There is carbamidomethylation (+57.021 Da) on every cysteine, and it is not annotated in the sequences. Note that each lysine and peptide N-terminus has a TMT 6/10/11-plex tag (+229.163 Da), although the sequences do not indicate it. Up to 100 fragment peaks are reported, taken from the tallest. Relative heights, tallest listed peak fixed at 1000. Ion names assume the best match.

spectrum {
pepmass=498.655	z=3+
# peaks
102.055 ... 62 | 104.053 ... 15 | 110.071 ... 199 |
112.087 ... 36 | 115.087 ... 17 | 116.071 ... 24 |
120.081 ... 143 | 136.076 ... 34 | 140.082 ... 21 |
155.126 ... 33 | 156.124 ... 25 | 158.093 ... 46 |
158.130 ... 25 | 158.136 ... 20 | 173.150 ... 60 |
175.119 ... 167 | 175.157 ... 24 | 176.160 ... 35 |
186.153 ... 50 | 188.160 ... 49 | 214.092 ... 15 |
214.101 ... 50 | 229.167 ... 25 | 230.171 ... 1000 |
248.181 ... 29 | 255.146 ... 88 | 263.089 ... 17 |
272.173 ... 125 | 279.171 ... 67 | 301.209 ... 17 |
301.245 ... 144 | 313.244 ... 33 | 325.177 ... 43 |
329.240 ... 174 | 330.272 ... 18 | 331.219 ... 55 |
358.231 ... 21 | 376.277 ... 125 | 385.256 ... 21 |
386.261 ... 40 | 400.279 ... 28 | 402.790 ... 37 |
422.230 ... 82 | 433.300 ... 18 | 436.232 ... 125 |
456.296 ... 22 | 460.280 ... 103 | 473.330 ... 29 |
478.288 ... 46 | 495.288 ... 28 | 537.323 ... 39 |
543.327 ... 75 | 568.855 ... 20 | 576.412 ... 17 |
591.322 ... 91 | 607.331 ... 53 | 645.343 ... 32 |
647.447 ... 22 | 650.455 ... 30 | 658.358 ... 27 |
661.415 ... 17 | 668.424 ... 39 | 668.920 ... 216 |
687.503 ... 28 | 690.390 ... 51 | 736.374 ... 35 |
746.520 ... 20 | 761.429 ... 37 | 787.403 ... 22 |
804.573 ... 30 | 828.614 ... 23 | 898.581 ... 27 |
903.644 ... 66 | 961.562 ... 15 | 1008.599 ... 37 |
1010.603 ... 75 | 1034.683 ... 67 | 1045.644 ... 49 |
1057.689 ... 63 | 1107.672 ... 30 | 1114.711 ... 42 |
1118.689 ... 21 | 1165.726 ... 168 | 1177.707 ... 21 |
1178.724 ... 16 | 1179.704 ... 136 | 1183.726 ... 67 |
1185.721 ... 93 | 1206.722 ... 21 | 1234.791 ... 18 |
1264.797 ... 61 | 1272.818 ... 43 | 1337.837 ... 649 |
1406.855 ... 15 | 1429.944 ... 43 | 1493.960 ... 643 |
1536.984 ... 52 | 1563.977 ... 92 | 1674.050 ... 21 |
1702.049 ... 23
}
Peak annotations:
* 376.277 = y1+
* 804.573 = y3+
* 402.790 = y3++
* 903.644 = y4+
* 1034.683 = y5+
* 1165.726 = y6+
* 329.240 = b1+
* 460.280 = b2+
* 591.322 = b3+
* 690.390 = b4+
* 761.429 = b5+
* 1118.689 = b6+
* 301.245 = a1+
* 1493.960 = parent+
* 104.053 = imm. M
* 230.171 = tag ion
Putative peptide: VMMVAKK - confident, 99%
Modified residues: only the fixed ones | Theoretical neutral mass: 1492.9442 Da | Intensity explained: 38% | Backbone bonds with an ion: 6 of 6 | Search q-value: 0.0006 | Organism: Homo sapiens | Neutral mass: 1492.943 Da | Order not fixed by the main ion series: none

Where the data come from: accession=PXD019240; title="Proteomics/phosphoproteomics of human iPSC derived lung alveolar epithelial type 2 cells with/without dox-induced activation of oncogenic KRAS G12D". The sample was prepared from Homo sapiens. Recorded for this sample: strain: iPSC line with NKX2-1 GFP and SFTPC tdTomato reporters; material: iPSC-derived alveolar epithelial type 2 cells; genotype: doxycycline-inducible KRAS G12D in AAVS1; extract: whole proteome; tmt mix: doxycycline vs vehicle. Proteins were digested with trypsin. Instrument: Q Exactive HF-X. Fragments with a clear isotope pattern were recalculated as singly charged ions.